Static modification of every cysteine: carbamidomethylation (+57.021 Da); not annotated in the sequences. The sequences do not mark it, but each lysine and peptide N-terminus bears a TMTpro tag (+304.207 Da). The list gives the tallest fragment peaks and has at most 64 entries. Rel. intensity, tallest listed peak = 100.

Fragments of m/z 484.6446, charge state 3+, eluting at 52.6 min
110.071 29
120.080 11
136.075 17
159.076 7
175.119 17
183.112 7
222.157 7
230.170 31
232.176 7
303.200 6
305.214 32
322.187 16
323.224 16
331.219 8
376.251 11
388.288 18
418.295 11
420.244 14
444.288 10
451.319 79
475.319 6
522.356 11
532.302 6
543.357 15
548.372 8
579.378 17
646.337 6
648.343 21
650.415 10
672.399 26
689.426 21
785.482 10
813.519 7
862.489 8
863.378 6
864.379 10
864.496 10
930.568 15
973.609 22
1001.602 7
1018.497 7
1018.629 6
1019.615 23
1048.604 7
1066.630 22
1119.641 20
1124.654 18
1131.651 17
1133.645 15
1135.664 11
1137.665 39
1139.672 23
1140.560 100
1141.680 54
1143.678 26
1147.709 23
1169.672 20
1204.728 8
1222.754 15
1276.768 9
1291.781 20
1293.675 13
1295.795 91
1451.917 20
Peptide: RVELAGAK (0.99)
Elemental formula: C52[13C]14H116N14[15N]4O17
Calculated mass: 1450.9117 Da
Matched intensity: 24%
Backbone bonds with an ion: 5 of 7
Peak annotations:
mz,ion
305.214,tag ion
451.319,y(1)
522.356,y(2)
543.357,b(2)-NH3
579.378,y(3)
650.415,y(4)
672.399,b(3)-NH3
689.426,b(3)
785.482,b(4)-NH3
930.568,b(6)
973.609,a(7)
1001.602,b(7)
1451.917,precursor

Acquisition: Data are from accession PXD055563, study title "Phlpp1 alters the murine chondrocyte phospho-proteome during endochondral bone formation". Source organism: Mus musculus. Sample details: material: chondrocytes; extract: total protein (unenriched); fraction: 10. Protease: trypsin. Instrument used: Orbitrap Fusion Lumos.